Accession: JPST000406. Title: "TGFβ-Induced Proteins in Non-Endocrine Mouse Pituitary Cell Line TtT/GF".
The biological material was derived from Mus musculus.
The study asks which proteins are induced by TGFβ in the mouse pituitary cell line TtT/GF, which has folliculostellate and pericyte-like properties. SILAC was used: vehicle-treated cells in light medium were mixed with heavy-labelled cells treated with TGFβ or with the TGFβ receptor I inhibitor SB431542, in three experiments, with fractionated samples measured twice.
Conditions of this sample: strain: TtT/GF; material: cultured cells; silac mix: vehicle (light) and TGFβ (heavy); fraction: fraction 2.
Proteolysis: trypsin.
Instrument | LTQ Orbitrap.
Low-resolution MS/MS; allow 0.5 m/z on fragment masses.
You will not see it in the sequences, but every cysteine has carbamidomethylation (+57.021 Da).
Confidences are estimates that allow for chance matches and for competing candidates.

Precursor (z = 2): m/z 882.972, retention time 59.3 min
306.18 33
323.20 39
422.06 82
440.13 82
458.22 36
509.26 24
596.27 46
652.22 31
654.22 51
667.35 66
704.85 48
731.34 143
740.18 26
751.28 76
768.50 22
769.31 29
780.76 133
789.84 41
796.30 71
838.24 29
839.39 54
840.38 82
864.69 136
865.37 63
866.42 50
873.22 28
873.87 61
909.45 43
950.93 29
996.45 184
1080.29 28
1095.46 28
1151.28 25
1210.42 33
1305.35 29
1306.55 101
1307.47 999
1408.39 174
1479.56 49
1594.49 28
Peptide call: VSVATPDVSLEASEGAVK[+6.0201], 0.99
Mods: a heavy SILAC label on K18; Chemical formula: C69[13C]6H127N19O29; Monoisotopic mass: 1763.9248 Da; Bonds covered: 13 of 17; From protein: AHNAK nucleoprotein (Ahnak, E9Q616); Organism: Mus musculus; Precursor neutral mass: 1763.929 Da; Stretches of unproven order: V1-S2, E14-G15, A16-K18
Labelled peaks:
306.18 33 y3-17
323.20 39 y3
422.06 82 unknown
440.13 82 b5-18
458.22 36 b5
509.26 24 y5
596.27 46 y6
652.22 31 b7-18
654.22 51 y13^2
667.35 66 y7
704.85 48 y14^2
731.34 143 y15-18^2
740.18 26 unknown
751.28 76 b8-18
768.50 22 unknown
769.31 29 b8
780.76 133 y16-18^2
789.84 41 y16^2
796.30 71 y8
838.24 29 b9-18
839.39 54 b9-17
840.38 82 unknown
864.69 136 unknown
865.37 63 unknown
866.42 50 unknown
873.22 28 unknown
873.87 61 precursor-18^2
909.45 43 y9
950.93 29 unknown
996.45 184 y10
1080.29 28 unknown
1095.46 28 y11
1151.28 25 unknown
1210.42 33 y12
1305.35 29 unknown
1306.55 101 unknown
1307.47 999 y13
1408.39 174 unknown
1479.56 49 y15
1594.49 28 unknown